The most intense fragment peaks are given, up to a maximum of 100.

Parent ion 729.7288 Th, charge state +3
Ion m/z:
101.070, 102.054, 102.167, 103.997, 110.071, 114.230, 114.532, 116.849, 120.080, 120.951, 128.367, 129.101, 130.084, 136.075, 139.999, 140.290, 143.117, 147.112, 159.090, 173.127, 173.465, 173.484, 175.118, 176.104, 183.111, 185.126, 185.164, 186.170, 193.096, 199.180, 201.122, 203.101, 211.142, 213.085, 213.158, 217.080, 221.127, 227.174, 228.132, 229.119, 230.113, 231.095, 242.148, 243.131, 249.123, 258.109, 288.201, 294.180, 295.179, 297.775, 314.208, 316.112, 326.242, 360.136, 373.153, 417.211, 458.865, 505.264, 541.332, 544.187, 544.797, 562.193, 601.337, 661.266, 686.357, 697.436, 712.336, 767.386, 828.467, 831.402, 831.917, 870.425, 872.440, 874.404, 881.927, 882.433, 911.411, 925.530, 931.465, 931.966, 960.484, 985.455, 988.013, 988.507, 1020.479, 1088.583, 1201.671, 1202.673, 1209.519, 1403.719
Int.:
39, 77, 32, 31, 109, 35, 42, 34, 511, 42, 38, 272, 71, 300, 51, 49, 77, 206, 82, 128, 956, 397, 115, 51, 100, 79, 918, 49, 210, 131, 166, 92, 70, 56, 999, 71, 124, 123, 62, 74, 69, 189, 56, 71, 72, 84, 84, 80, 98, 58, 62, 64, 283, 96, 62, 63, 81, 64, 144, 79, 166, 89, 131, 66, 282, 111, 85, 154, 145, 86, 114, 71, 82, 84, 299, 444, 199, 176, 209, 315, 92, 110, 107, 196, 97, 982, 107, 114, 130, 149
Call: VLIVTEESDLPYMRPPLSK
How sure: 99%
Molecular formula: C99H163N23O30S | Calculated mass: 2186.1657 Da | Mass error: -0.5 ppm | Explained intensity: 49% | Order not shown by the fragments: V1-L2, S8-D9, P11-Y12, P16-S18
Peak identities: 102.054 (immonium E), 129.101 (y1-H2O), 130.084 (y1-NH3), 136.075 (immonium Y), 147.112 (y1), 185.164 (a2), 213.158 (b2), 326.242 (b3), 360.136 (internal TEE), 541.332 (y5), 544.797 (y9++), 601.337 (y10++), 697.436 (y6), 828.467 (y7), 831.402 (y14++), 872.440 (b15++), 881.927 (y15++), 882.433 (y15++ isotope), 931.465 (y16++), 931.966 (y16++ isotope), 988.013 (y17++), 988.507 (y17++ isotope), 1088.583 (y9), 1201.671 (y10), 1202.673 (y10 isotope), 1403.719 (y12)

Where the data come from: The sample was taken from Labeo rohita. Conditions of this sample: material: intestine tissue; treatment: vehicle (PBS injection); time: 48 hours post infection. Cleavage enzyme: trypsin. Instrument: Orbitrap Fusion, HCD.